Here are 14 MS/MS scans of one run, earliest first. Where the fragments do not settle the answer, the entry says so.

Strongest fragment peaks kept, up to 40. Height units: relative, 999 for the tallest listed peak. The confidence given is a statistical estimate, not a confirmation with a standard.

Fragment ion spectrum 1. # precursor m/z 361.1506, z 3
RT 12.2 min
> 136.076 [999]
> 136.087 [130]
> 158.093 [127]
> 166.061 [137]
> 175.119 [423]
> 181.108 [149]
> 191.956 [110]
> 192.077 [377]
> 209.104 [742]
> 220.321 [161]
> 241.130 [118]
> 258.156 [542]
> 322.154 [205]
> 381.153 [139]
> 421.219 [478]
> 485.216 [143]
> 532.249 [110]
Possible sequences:
- AHGDSEYM[+15.9949]R [0.99]
Share of listed intensity explained: 78%
Bonds covered: 5 of 8
From protein: Complement C5 (C5, A0A9L0RMF3)
Position in protein: 1393-1401
Protein's organism: Equus caballus
Fragment ions:
> 136.076 [999] (immonium Y)
> 136.087 [130] (unassigned)
> 158.093 [127] (y1-NH3)
> 166.061 [137] (unassigned)
> 175.119 [423] (y1)
> 181.108 [149] (a2)
> 191.956 [110] (unassigned)
> 192.077 [377] (unassigned)
> 209.104 [742] (b2)
> 220.321 [161] (unassigned)
> 241.130 [118] (unassigned)
> 258.156 [542] (y2-CH4SO)
> 322.154 [205] (y2)
> 381.153 [139] (b4)
> 421.219 [478] (y3-CH4SO)
> 485.216 [143] (y3)
> 532.249 [110] (unassigned)

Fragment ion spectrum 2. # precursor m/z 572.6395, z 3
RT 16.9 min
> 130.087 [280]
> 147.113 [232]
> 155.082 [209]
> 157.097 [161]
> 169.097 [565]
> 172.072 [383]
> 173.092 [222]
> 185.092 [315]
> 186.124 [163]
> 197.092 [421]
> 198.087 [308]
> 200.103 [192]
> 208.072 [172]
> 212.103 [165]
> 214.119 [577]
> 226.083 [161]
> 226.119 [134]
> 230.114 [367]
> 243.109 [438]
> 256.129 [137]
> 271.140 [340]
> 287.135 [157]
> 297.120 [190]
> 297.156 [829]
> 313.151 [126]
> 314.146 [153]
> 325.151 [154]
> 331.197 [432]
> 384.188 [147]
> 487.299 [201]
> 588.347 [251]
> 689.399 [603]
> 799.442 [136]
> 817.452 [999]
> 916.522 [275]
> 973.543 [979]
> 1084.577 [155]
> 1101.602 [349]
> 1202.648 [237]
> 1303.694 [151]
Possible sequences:
- VNGAATTQGVQTTRPSK [0.99]
Share of listed intensity explained: 78%
Bonds covered: 13 of 16
From protein: Immmunoglobulin lambda light chain variable region (IGL, A0A0A1E6A8)
Position in protein: 174-190
Protein's organism: Equus caballus
Fragment ions:
> 130.087 [280] (y1-NH3)
> 147.113 [232] (y1)
> 155.082 [209] (internal AT-H2O)
> 157.097 [161] (y3-H2O++)
> 169.097 [565] (unassigned)
> 172.072 [383] (internal NG)
> 173.092 [222] (internal AT)
> 185.092 [315] (internal PS)
> 186.124 [163] (a2)
> 197.092 [421] (b2-NH3)
> 198.087 [308] (unassigned)
> 200.103 [192] (internal GAA)
> 208.072 [172] (unassigned)
> 212.103 [165] (internal TQ-H2O)
> 214.119 [577] (b2)
> 226.083 [161] (unassigned)
> 226.119 [134] (unassigned)
> 230.114 [367] (internal TQ)
> 243.109 [438] (internal NGA)
> 256.129 [137] (unassigned)
> 271.140 [340] (b3)
> 287.135 [157] (internal TQG)
> 297.120 [190] (unassigned)
> 297.156 [829] (unassigned)
> 313.151 [126] (unassigned)
> 314.146 [153] (internal NGAA)
> 325.151 [154] (b4-NH3)
> 331.197 [432] (y3)
> 384.188 [147] (unassigned)
> 487.299 [201] (y4)
> 588.347 [251] (y5)
> 689.399 [603] (y6)
> 799.442 [136] (y7-H2O)
> 817.452 [999] (y7)
> 916.522 [275] (y8)
> 973.543 [979] (y9)
> 1084.577 [155] (y10-NH3)
> 1101.602 [349] (y10)
> 1202.648 [237] (y11)
> 1303.694 [151] (y12)

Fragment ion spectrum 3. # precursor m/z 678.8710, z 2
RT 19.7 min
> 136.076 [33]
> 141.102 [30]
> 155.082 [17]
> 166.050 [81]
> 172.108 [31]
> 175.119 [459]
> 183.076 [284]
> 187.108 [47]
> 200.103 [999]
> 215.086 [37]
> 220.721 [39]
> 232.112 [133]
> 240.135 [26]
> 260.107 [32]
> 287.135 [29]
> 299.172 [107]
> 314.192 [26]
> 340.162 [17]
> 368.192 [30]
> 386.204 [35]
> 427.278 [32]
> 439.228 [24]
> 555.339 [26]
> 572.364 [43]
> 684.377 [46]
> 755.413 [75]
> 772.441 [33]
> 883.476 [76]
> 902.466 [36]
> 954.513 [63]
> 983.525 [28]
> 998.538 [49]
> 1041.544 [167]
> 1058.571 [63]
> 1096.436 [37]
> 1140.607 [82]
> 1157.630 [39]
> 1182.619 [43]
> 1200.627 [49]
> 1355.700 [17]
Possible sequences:
- AQVSAQAEQLRR [0.99]
Share of listed intensity explained: 81%
Bonds covered: 6 of 11
From protein: Apolipoprotein A-IV (APOA4, F6RZ27)
Position in protein: 147-158
Protein's organism: Equus caballus
Fragment ions:
> 136.076 [33] (unassigned)
> 141.102 [30] (unassigned)
> 155.082 [17] (unassigned)
> 166.050 [81] (unassigned)
> 172.108 [31] (a2)
> 175.119 [459] (y1)
> 183.076 [284] (b2-NH3)
> 187.108 [47] (internal VS)
> 200.103 [999] (b2)
> 215.086 [37] (unassigned)
> 220.721 [39] (unassigned)
> 232.112 [133] (unassigned)
> 240.135 [26] (unassigned)
> 260.107 [32] (unassigned)
> 287.135 [29] (internal SAQ)
> 299.172 [107] (b3)
> 314.192 [26] (y2-NH3)
> 340.162 [17] (unassigned)
> 368.192 [30] (b4-H2O)
> 386.204 [35] (b4)
> 427.278 [32] (y3-NH3)
> 439.228 [24] (b5-H2O)
> 555.339 [26] (y4-NH3)
> 572.364 [43] (y4)
> 684.377 [46] (y5-NH3)
> 755.413 [75] (y6-NH3)
> 772.441 [33] (y6)
> 883.476 [76] (y7-NH3)
> 902.466 [36] (unassigned)
> 954.513 [63] (y8-NH3)
> 983.525 [28] (unassigned)
> 998.538 [49] (unassigned)
> 1041.544 [167] (y9-NH3)
> 1058.571 [63] (y9)
> 1096.436 [37] (unassigned)
> 1140.607 [82] (y10-NH3)
> 1157.630 [39] (y10)
> 1182.619 [43] (b11)
> 1200.627 [49] (unassigned)
> 1355.700 [17] (unassigned)

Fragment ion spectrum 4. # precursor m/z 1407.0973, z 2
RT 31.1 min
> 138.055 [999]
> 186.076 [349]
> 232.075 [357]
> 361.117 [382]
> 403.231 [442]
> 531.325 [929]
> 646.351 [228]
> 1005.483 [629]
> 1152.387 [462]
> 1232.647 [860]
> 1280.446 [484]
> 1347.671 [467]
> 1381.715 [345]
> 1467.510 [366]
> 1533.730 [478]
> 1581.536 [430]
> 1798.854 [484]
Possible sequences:
- C[+57.0215]AEESC[+57.0215]FMHQADDKVTEEDRLDK [0.90]
Share of listed intensity explained: 71%
Bonds covered: 10 of 22
From protein: Complement C3 (C3, A0A9L0RG95)
Position in protein: 1586-1608
Protein's organism: Equus caballus
Fragment ions:
> 138.055 [999] (unassigned)
> 186.076 [349] (unassigned)
> 232.075 [357] (b2)
> 361.117 [382] (b3)
> 403.231 [442] (unassigned)
> 531.325 [929] (y4)
> 646.351 [228] (y5)
> 1005.483 [629] (y8)
> 1152.387 [462] (b9)
> 1232.647 [860] (y10)
> 1280.446 [484] (b10)
> 1347.671 [467] (y11)
> 1381.715 [345] (unassigned)
> 1467.510 [366] (unassigned)
> 1533.730 [478] (y13)
> 1581.536 [430] (b13)
> 1798.854 [484] (y15)

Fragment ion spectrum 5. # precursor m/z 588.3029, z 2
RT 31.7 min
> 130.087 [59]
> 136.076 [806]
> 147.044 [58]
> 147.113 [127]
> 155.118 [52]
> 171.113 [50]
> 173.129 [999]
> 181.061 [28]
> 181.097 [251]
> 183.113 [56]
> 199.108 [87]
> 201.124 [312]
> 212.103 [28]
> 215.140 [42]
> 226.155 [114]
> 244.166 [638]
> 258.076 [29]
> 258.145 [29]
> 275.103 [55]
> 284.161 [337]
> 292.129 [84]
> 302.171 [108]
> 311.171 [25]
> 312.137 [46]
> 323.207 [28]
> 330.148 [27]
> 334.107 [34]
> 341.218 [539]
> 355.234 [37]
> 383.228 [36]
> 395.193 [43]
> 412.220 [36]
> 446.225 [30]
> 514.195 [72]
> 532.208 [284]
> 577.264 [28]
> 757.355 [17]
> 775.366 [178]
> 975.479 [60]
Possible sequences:
- TVTVPTMSDPK [0.99]
Share of listed intensity explained: 66%
Bonds covered: 7 of 10
Fragment ions:
> 130.087 [59] (y1-NH3)
> 136.076 [806] (unassigned)
> 147.044 [58] (unassigned)
> 147.113 [127] (y1)
> 155.118 [52] (unassigned)
> 171.113 [50] (internal PT-CO)
> 173.129 [999] (a2)
> 181.061 [28] (unassigned)
> 181.097 [251] (internal PT-H2O)
> 183.113 [56] (b2-H2O)
> 199.108 [87] (internal PT)
> 201.124 [312] (b2)
> 212.103 [28] (unassigned)
> 215.140 [42] (unassigned)
> 226.155 [114] (y2-H2O)
> 244.166 [638] (y2)
> 258.076 [29] (unassigned)
> 258.145 [29] (unassigned)
> 275.103 [55] (unassigned)
> 284.161 [337] (b3-H2O)
> 292.129 [84] (unassigned)
> 302.171 [108] (b3)
> 311.171 [25] (unassigned)
> 312.137 [46] (internal PTM-H2O)
> 323.207 [28] (unassigned)
> 330.148 [27] (internal PTM)
> 334.107 [34] (internal MSD)
> 341.218 [539] (unassigned)
> 355.234 [37] (unassigned)
> 383.228 [36] (b4-H2O)
> 395.193 [43] (unassigned)
> 412.220 [36] (unassigned)
> 446.225 [30] (y4)
> 514.195 [72] (unassigned)
> 532.208 [284] (internal PTMSD)
> 577.264 [28] (y5)
> 757.355 [17] (y7-H2O)
> 775.366 [178] (y7)
> 975.479 [60] (y9)

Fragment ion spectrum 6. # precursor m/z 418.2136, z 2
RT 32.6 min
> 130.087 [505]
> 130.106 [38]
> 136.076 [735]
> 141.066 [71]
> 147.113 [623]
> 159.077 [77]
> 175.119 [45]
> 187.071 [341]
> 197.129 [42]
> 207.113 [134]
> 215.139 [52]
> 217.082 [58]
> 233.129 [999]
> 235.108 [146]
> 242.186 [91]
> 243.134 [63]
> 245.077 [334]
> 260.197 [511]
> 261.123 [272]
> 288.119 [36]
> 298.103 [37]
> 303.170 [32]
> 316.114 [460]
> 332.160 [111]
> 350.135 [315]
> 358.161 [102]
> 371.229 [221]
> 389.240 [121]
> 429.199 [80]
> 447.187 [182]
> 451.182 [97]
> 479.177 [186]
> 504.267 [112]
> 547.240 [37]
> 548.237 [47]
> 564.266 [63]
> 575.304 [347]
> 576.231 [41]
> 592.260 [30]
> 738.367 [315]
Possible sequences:
- YPAEDIK [0.75]
- YPADEIK [0.10]
Fragment ions (best match):
> 130.087 [505] (y1-NH3)
> 130.106 [38] (unassigned)
> 136.076 [735] (immonium Y)
> 141.066 [71] (unassigned)
> 147.113 [623] (y1)
> 159.077 [77] (unassigned)
> 175.119 [45] (unassigned)
> 187.071 [341] (unassigned)
> 197.129 [42] (unassigned)
> 207.113 [134] (unassigned)
> 215.139 [52] (unassigned)
> 217.082 [58] (internal ED-CO)
> 233.129 [999] (a2)
> 235.108 [146] (unassigned)
> 242.186 [91] (y2-H2O)
> 243.134 [63] (unassigned)
> 245.077 [334] (internal ED)
> 260.197 [511] (y2)
> 261.123 [272] (b2)
> 288.119 [36] (unassigned)
> 298.103 [37] (internal AED-H2O)
> 303.170 [32] (unassigned)
> 316.114 [460] (internal AED)
> 332.160 [111] (b3)
> 350.135 [315] (unassigned)
> 358.161 [102] (internal EDI)
> 371.229 [221] (unassigned)
> 389.240 [121] (unassigned)
> 429.199 [80] (internal AEDI)
> 447.187 [182] (unassigned)
> 451.182 [97] (unassigned)
> 479.177 [186] (unassigned)
> 504.267 [112] (y4)
> 547.240 [37] (unassigned)
> 548.237 [47] (a5)
> 564.266 [63] (unassigned)
> 575.304 [347] (y5)
> 576.231 [41] (b5)
> 592.260 [30] (unassigned)
> 738.367 [315] (unassigned)

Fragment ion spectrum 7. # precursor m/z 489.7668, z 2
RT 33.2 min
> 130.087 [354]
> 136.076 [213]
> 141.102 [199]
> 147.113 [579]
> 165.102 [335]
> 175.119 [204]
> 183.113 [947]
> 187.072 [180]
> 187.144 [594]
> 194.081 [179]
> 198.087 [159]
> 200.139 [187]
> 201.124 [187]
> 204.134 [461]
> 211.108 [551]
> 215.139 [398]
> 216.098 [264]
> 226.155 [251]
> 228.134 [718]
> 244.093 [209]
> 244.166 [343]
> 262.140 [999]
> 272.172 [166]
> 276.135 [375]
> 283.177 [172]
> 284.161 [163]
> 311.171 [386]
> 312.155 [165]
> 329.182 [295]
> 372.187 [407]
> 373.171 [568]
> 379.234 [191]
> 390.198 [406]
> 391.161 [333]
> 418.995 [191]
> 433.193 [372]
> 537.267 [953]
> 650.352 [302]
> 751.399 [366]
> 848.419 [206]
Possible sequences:
- LNTLFQDK [0.99]
Share of listed intensity explained: 67%
Bonds covered: 6 of 7
From protein: Apolipoprotein A-IV (APOA4, A0A5F5PEE6)
Position in protein: 58-65
Protein's organism: Equus caballus
Fragment ions:
> 130.087 [354] (y1-NH3)
> 136.076 [213] (unassigned)
> 141.102 [199] (unassigned)
> 147.113 [579] (y1)
> 165.102 [335] (unassigned)
> 175.119 [204] (unassigned)
> 183.113 [947] (unassigned)
> 187.072 [180] (unassigned)
> 187.144 [594] (internal TL-CO)
> 194.081 [179] (unassigned)
> 198.087 [159] (internal NT-H2O)
> 200.139 [187] (a2)
> 201.124 [187] (unassigned)
> 204.134 [461] (unassigned)
> 211.108 [551] (b2-NH3)
> 215.139 [398] (internal TL)
> 216.098 [264] (internal NT)
> 226.155 [251] (unassigned)
> 228.134 [718] (b2)
> 244.093 [209] (internal QD)
> 244.166 [343] (unassigned)
> 262.140 [999] (y2)
> 272.172 [166] (unassigned)
> 276.135 [375] (internal FQ)
> 283.177 [172] (unassigned)
> 284.161 [163] (unassigned)
> 311.171 [386] (b3-H2O)
> 312.155 [165] (b3-NH3)
> 329.182 [295] (b3)
> 372.187 [407] (y3-H2O)
> 373.171 [568] (y3-NH3)
> 379.234 [191] (unassigned)
> 390.198 [406] (y3)
> 391.161 [333] (internal FQD)
> 418.995 [191] (unassigned)
> 433.193 [372] (unassigned)
> 537.267 [953] (y4)
> 650.352 [302] (y5)
> 751.399 [366] (y6)
> 848.419 [206] (y7-NH3)

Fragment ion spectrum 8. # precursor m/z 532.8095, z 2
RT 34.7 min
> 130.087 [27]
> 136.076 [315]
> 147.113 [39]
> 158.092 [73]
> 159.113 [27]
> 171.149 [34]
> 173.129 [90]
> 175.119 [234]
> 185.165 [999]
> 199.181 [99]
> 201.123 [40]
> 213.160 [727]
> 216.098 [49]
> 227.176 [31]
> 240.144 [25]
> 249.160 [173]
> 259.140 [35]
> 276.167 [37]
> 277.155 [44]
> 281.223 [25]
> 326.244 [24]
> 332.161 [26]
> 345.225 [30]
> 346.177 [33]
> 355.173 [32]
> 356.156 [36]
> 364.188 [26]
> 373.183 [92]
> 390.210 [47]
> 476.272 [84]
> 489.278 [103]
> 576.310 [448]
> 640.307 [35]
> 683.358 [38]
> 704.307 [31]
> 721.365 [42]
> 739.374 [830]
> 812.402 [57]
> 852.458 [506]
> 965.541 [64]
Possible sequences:
- VLIYSVNTR [0.99]
Share of listed intensity explained: 88%
Bonds covered: 8 of 8
Fragment ions:
> 130.087 [27] (unassigned)
> 136.076 [315] (immonium Y)
> 147.113 [39] (unassigned)
> 158.092 [73] (y1-NH3)
> 159.113 [27] (unassigned)
> 171.149 [34] (unassigned)
> 173.129 [90] (unassigned)
> 175.119 [234] (y1)
> 185.165 [999] (a2)
> 199.181 [99] (internal LI-CO)
> 201.123 [40] (unassigned)
> 213.160 [727] (b2)
> 216.098 [49] (internal NT)
> 227.176 [31] (internal LI)
> 240.144 [25] (unassigned)
> 249.160 [173] (internal IY-CO)
> 259.140 [35] (y2-NH3)
> 276.167 [37] (y2)
> 277.155 [44] (internal IY)
> 281.223 [25] (unassigned)
> 326.244 [24] (b3)
> 332.161 [26] (unassigned)
> 345.225 [30] (unassigned)
> 346.177 [33] (internal IYS-H2O)
> 355.173 [32] (unassigned)
> 356.156 [36] (unassigned)
> 364.188 [26] (internal IYS)
> 373.183 [92] (y3-NH3)
> 390.210 [47] (y3)
> 476.272 [84] (unassigned)
> 489.278 [103] (y4)
> 576.310 [448] (y5)
> 640.307 [35] (unassigned)
> 683.358 [38] (unassigned)
> 704.307 [31] (unassigned)
> 721.365 [42] (y6-H2O)
> 739.374 [830] (y6)
> 812.402 [57] (unassigned)
> 852.458 [506] (y7)
> 965.541 [64] (y8)
Likely co-fragmented peptide: M[+15.9949]RPSTDTLVVTVENSHGLR, charge 4, m/z 532.77; its peaks: y3 345.225, y6 683.358, b6 704.307, y7 812.402

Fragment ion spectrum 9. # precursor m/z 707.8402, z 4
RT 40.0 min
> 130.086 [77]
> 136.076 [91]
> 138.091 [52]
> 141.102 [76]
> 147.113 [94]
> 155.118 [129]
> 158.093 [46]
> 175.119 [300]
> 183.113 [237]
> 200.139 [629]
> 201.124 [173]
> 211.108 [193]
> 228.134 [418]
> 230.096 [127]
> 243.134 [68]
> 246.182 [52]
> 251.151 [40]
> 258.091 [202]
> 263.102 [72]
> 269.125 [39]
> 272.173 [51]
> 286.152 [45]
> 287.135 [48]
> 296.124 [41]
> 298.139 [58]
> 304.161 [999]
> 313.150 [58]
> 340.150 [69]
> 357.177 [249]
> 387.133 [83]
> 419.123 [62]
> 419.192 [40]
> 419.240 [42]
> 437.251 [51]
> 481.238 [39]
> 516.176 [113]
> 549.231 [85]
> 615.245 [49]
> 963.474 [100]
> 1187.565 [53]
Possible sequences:
- NLEVPC[+57.0215]EEVSQKLDSHGC[+57.0215]IMQQVK [0.90]
Share of listed intensity explained: 41%
Bonds covered: 6 of 23
From protein: Alpha-2-macroglobulin (A2M, F6QAD8)
Position in protein: 282-305
Protein's organism: Equus caballus
Fragment ions:
> 130.086 [77] (y1-NH3)
> 136.076 [91] (unassigned)
> 138.091 [52] (unassigned)
> 141.102 [76] (unassigned)
> 147.113 [94] (y1)
> 155.118 [129] (unassigned)
> 158.093 [46] (unassigned)
> 175.119 [300] (unassigned)
> 183.113 [237] (unassigned)
> 200.139 [629] (a2)
> 201.124 [173] (unassigned)
> 211.108 [193] (b2-NH3)
> 228.134 [418] (b2)
> 230.096 [127] (unassigned)
> 243.134 [68] (unassigned)
> 246.182 [52] (y2)
> 251.151 [40] (unassigned)
> 258.091 [202] (unassigned)
> 263.102 [72] (unassigned)
> 269.125 [39] (unassigned)
> 272.173 [51] (unassigned)
> 286.152 [45] (unassigned)
> 287.135 [48] (unassigned)
> 296.124 [41] (unassigned)
> 298.139 [58] (unassigned)
> 304.161 [999] (unassigned)
> 313.150 [58] (unassigned)
> 340.150 [69] (b3-NH3)
> 357.177 [249] (b3)
> 387.133 [83] (internal PC[+57.0215]E)
> 419.123 [62] (internal C[+57.0215]EE)
> 419.192 [40] (unassigned)
> 419.240 [42] (unassigned)
> 437.251 [51] (unassigned)
> 481.238 [39] (unassigned)
> 516.176 [113] (internal PC[+57.0215]EE)
> 549.231 [85] (unassigned)
> 615.245 [49] (internal PC[+57.0215]EEV)
> 963.474 [100] (y8)
> 1187.565 [53] (y10)

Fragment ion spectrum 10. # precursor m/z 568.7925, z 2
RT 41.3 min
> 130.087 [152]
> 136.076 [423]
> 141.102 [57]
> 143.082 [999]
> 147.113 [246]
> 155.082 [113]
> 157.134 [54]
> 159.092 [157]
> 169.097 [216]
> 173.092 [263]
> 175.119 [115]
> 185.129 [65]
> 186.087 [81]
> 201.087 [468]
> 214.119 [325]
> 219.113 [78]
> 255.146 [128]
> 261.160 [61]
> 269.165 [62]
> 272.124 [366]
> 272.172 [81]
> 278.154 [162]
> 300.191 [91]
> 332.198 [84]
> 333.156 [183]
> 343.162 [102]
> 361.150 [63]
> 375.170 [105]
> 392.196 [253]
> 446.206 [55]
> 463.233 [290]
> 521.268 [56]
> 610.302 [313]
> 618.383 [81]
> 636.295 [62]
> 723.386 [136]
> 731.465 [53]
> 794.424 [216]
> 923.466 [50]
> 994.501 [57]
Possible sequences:
- AAAEALFANMK [0.99]
Share of listed intensity explained: 75%
Bonds covered: 9 of 10
From protein: Transferrin receptor protein 1 (TFRC, Q2V905)
Position in protein: 347-357
Protein's organism: Equus caballus
Fragment ions:
> 130.087 [152] (y1-NH3)
> 136.076 [423] (unassigned)
> 141.102 [57] (unassigned)
> 143.082 [999] (b2)
> 147.113 [246] (y1)
> 155.082 [113] (unassigned)
> 157.134 [54] (internal AL-CO)
> 159.092 [157] (unassigned)
> 169.097 [216] (unassigned)
> 173.092 [263] (internal AE-CO)
> 175.119 [115] (unassigned)
> 185.129 [65] (internal AL)
> 186.087 [81] (internal AN)
> 201.087 [468] (internal AE)
> 214.119 [325] (b3)
> 219.113 [78] (internal FA)
> 255.146 [128] (unassigned)
> 261.160 [61] (internal LF)
> 269.165 [62] (unassigned)
> 272.124 [366] (internal AAE)
> 272.172 [81] (unassigned)
> 278.154 [162] (y2)
> 300.191 [91] (unassigned)
> 332.198 [84] (internal ALF)
> 333.156 [183] (internal FAN)
> 343.162 [102] (b4)
> 361.150 [63] (unassigned)
> 375.170 [105] (y3-NH3)
> 392.196 [253] (y3)
> 446.206 [55] (y4-NH3)
> 463.233 [290] (y4)
> 521.268 [56] (unassigned)
> 610.302 [313] (y5)
> 618.383 [81] (unassigned)
> 636.295 [62] (unassigned)
> 723.386 [136] (y6)
> 731.465 [53] (unassigned)
> 794.424 [216] (y7)
> 923.466 [50] (y8)
> 994.501 [57] (y9)

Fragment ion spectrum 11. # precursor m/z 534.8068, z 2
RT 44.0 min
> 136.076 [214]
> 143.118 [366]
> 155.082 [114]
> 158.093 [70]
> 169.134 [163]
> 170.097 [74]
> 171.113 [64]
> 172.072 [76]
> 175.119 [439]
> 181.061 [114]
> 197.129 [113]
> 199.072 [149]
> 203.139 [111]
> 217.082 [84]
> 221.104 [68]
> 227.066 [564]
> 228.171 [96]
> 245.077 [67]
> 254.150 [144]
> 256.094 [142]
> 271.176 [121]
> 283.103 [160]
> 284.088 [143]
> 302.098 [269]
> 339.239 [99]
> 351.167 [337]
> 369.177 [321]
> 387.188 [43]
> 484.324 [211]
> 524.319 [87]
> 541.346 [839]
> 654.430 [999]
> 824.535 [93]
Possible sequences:
- EDGILGPVIR [0.99]
Share of listed intensity explained: 71%
Bonds covered: 6 of 9
From protein: Coagulation factor V (F5, F7DZ01)
Position in protein: 415-424
Protein's organism: Equus caballus
Fragment ions:
> 136.076 [214] (unassigned)
> 143.118 [366] (internal GI-CO)
> 155.082 [114] (internal GP)
> 158.093 [70] (y1-NH3)
> 169.134 [163] (internal PV-CO)
> 170.097 [74] (unassigned)
> 171.113 [64] (internal GI)
> 172.072 [76] (unassigned)
> 175.119 [439] (y1)
> 181.061 [114] (unassigned)
> 197.129 [113] (internal PV)
> 199.072 [149] (unassigned)
> 203.139 [111] (unassigned)
> 217.082 [84] (a2)
> 221.104 [68] (unassigned)
> 227.066 [564] (b2-H2O)
> 228.171 [96] (unassigned)
> 245.077 [67] (b2)
> 254.150 [144] (internal GPV)
> 256.094 [142] (unassigned)
> 271.176 [121] (y5++)
> 283.103 [160] (unassigned)
> 284.088 [143] (b3-H2O)
> 302.098 [269] (b3)
> 339.239 [99] (unassigned)
> 351.167 [337] (unassigned)
> 369.177 [321] (unassigned)
> 387.188 [43] (unassigned)
> 484.324 [211] (y4)
> 524.319 [87] (y5-NH3)
> 541.346 [839] (y5)
> 654.430 [999] (y6)
> 824.535 [93] (y8)

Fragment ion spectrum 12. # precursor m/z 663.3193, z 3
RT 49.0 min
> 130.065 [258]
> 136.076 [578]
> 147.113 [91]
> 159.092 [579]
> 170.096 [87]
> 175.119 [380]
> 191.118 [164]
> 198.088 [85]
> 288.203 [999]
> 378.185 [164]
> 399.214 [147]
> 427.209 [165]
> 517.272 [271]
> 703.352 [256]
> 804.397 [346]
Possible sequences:
- FAAHWLGDNTATWNDLR [0.90]
Share of listed intensity explained: 72%
Bonds covered: 6 of 16
From protein: Maltase-glucoamylase (MGAM, A0A3Q2LDB5)
Position in protein: 649-665
Protein's organism: Equus caballus
Fragment ions:
> 130.065 [258] (unassigned)
> 136.076 [578] (unassigned)
> 147.113 [91] (unassigned)
> 159.092 [579] (immonium W)
> 170.096 [87] (unassigned)
> 175.119 [380] (y1)
> 191.118 [164] (a2)
> 198.088 [85] (unassigned)
> 288.203 [999] (y2)
> 378.185 [164] (unassigned)
> 399.214 [147] (a4)
> 427.209 [165] (b4)
> 517.272 [271] (y4)
> 703.352 [256] (y5)
> 804.397 [346] (y6)

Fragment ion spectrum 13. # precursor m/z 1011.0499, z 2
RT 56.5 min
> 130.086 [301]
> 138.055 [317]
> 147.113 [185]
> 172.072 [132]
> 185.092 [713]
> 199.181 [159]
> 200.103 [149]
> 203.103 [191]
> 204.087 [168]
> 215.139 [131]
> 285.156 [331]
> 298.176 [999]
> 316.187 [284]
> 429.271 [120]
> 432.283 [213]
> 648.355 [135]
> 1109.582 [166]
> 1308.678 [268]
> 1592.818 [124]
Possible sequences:
- TTLINGIAQVTFNSETAIK [0.90]
Share of listed intensity explained: 87%
Bonds covered: 8 of 18
From protein: Complement C5 (C5, A0A9L0RMF3)
Position in protein: 290-308
Protein's organism: Equus caballus
Fragment ions:
> 130.086 [301] (y1-NH3)
> 138.055 [317] (unassigned)
> 147.113 [185] (y1)
> 172.072 [132] (internal NG)
> 185.092 [713] (b2-H2O)
> 199.181 [159] (unassigned)
> 200.103 [149] (internal AQ)
> 203.103 [191] (b2)
> 204.087 [168] (unassigned)
> 215.139 [131] (internal TL)
> 285.156 [331] (internal ING)
> 298.176 [999] (b3-H2O)
> 316.187 [284] (b3)
> 429.271 [120] (b4)
> 432.283 [213] (y4)
> 648.355 [135] (y6)
> 1109.582 [166] (y10)
> 1308.678 [268] (y12)
> 1592.818 [124] (y15)

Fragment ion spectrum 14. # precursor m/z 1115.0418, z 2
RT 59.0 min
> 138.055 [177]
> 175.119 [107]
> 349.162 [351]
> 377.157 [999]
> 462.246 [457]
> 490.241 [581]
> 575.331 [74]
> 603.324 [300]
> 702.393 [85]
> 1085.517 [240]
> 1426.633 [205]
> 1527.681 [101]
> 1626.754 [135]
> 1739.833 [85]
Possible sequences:
- [-17.0265]-QGAHIIVTPEDGVYGWNFSR [0.90]
Share of listed intensity explained: 95%
Bonds covered: 7 of 19
From protein: Pantetheinase (VNN1, F6Z129)
Position in protein: 71-90
Protein's organism: Equus caballus
Fragment ions:
> 138.055 [177] (unassigned)
> 175.119 [107] (y1)
> 349.162 [351] (a4)
> 377.157 [999] (b4)
> 462.246 [457] (a5)
> 490.241 [581] (b5)
> 575.331 [74] (a6)
> 603.324 [300] (b6)
> 702.393 [85] (b7)
> 1085.517 [240] (y9)
> 1426.633 [205] (y12)
> 1527.681 [101] (y13)
> 1626.754 [135] (y14)
> 1739.833 [85] (y15)

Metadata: The analysed material came from Equus caballus. Synovial fluid treated with hyaluronidase, low-abundance proteins enriched with ProteoMiner beads, on-bead trypsin digestion with RapiGest; nano-LC C18 2 h gradient, Q Exactive HF positive DDA top12 HCD; Progenesis QI label-free quantification. The sample: material: synovial fluid; health: osteoarthritis; extract: ProteoMiner low-abundance protein enrichment, on-bead tryptic digest. The protease here was trypsin.